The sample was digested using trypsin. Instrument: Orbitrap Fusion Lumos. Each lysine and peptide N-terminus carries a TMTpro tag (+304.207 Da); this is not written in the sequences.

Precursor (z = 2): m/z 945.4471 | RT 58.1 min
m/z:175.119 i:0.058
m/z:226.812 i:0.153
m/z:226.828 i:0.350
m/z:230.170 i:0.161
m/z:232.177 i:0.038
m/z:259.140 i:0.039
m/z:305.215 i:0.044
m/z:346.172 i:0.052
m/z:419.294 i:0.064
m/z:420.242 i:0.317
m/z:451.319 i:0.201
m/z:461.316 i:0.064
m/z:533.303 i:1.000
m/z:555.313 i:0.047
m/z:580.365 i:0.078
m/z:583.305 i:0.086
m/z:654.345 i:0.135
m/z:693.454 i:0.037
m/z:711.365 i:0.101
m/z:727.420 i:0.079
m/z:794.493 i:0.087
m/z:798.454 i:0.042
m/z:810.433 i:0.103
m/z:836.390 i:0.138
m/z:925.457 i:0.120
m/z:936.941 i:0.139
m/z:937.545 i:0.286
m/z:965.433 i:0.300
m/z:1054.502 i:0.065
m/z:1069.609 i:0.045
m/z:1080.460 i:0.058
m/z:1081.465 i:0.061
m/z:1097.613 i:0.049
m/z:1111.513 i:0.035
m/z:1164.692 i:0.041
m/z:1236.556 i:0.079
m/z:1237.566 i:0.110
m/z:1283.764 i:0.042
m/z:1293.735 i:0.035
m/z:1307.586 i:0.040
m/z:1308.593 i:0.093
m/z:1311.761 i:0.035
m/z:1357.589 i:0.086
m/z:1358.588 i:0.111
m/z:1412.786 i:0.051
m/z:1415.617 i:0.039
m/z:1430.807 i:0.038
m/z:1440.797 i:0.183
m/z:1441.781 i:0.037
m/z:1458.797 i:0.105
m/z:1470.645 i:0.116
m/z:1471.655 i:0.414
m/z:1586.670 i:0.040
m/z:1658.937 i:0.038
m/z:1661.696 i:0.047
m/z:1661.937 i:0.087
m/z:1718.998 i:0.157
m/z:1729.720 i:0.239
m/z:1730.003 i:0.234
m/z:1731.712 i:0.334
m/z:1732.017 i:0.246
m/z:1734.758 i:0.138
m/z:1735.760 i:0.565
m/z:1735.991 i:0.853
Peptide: DYAGVDEGMN(deam)GLSTR 99%
Chemical formula: C72[13C]7H125N19[15N]2O30S
Mass error: -0.1 ppm
Explained intensity: 37%
Bonds covered: 10 of 14
Measured neutral mass: 1888.880 Da
Order not shown by the fragments: M9-N10, G11-T14
Explained peaks:
y1: 175.12
y5: 533.30
y8: 836.39
y9: 965.43
y10: 1080.46
y12: 1236.56
y13: 1307.59
y14: 1470.65
b1: 420.24
b2: 583.31
b3: 654.35
b4: 711.37
b5: 810.43
b6: 925.46
b7: 1054.50
b8: 1111.51
b10: 1357.59
y2-17: 259.14
y3-17: 346.17
a2: 555.31
p-17^2+: 936.94
whole tag: 305.22
y10 13C: 1081.47
y12 13C: 1237.57
b10 13C: 1358.59